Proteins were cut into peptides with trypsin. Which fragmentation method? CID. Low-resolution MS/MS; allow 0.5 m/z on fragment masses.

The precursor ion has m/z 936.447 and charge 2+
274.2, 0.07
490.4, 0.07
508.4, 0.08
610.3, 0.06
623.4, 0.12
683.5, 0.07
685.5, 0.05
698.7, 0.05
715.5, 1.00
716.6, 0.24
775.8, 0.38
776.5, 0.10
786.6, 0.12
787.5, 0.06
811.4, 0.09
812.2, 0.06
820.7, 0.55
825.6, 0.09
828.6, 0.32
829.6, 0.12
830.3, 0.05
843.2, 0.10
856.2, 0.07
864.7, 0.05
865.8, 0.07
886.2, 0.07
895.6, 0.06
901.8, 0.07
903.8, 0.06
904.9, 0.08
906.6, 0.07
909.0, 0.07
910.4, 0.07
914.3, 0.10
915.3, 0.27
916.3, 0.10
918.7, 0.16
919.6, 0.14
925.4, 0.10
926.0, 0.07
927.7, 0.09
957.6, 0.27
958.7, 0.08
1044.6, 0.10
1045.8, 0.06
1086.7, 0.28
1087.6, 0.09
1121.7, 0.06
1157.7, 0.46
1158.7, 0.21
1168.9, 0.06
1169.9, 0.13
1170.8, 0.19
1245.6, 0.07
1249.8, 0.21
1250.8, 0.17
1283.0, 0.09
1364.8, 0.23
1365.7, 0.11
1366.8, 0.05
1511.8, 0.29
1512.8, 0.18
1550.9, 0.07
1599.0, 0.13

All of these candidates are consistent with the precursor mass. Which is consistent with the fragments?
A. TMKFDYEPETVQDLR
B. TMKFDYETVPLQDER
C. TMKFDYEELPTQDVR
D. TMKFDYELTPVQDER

Best fit: C
b and y ions matched to peaks: 11 for A, 12 for B, 17 for C and 11 for D.

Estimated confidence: secure
Fragment matches:
| m/z | ion |
|---|---|
| 274.2 | y2 |
| 490.4 | b4-H2O |
| 508.4 | b4 |
| 623.4 | b5 |
| 715.5 | y6 |
| 716.6 | y6 iso1 |
| 786.6 | b6 |
| 787.5 | b6 iso1 |
| 820.7 | y13²⁺ |
| 828.6 | y7 |
| 829.6 | y7 iso1 |
| 886.2 | y14²⁺ |
| 927.7 | prec-H2O²⁺ |
| 957.6 | y8 |
| 958.7 | y8 iso1 |
| 1044.6 | b8 |
| 1045.8 | b8 iso1 |
| 1086.7 | y9 |
| 1087.6 | y9 iso1 |
| 1157.7 | b9 |
| 1158.7 | b9 iso1 |
| 1249.8 | y10 |
| 1250.8 | y10 iso1 |
| 1364.8 | y11 |
| 1365.7 | y11 iso1 |
| 1511.8 | y12 |
| 1512.8 | y12 iso1 |
| 1599.0 | b13 |